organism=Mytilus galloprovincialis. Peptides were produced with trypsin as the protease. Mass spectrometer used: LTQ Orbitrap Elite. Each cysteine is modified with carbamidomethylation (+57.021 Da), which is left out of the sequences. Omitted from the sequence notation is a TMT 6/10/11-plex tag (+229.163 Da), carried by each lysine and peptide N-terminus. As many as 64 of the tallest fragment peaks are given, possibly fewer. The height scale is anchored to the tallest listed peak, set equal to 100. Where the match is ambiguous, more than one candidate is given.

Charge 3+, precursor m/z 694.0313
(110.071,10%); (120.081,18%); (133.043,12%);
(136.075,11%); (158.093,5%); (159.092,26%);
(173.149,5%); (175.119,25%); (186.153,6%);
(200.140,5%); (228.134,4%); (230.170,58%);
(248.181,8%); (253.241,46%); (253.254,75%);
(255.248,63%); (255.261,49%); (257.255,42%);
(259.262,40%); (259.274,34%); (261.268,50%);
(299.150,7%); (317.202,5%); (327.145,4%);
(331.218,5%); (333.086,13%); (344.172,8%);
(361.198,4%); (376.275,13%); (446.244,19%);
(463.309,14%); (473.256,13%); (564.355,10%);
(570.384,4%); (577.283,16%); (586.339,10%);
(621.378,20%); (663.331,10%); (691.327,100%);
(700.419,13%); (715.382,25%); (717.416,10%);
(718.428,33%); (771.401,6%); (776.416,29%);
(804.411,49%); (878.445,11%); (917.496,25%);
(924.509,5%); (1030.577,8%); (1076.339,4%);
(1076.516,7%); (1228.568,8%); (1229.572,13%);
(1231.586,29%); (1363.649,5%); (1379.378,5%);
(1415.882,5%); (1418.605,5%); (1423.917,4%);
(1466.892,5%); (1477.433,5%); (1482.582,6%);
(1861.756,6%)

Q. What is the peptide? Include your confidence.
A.
1. SEMNILLCGDPGTSK [99%]

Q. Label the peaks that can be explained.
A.
376.275: y1
463.309: y2
564.355: y3
621.378: y4
718.428: y5
317.202: b1
446.244: b2
577.283: b3
691.327: b4
804.411: b5
917.496: b6
1030.577: b7
700.419: y5-18
663.331: a4
776.416: a5
333.086: int(CGD)
133.043: C(cam) immonium
230.170: intact tag

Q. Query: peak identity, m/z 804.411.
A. The annotation at m/z 804.411 is b5, which stands for the first 5 residues (SEMNI), charge 1+.

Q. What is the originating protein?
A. DNA replication licensing factor MCM4 (MGAL_10B074001, A0A8B6FTE0), residues 536 to 550.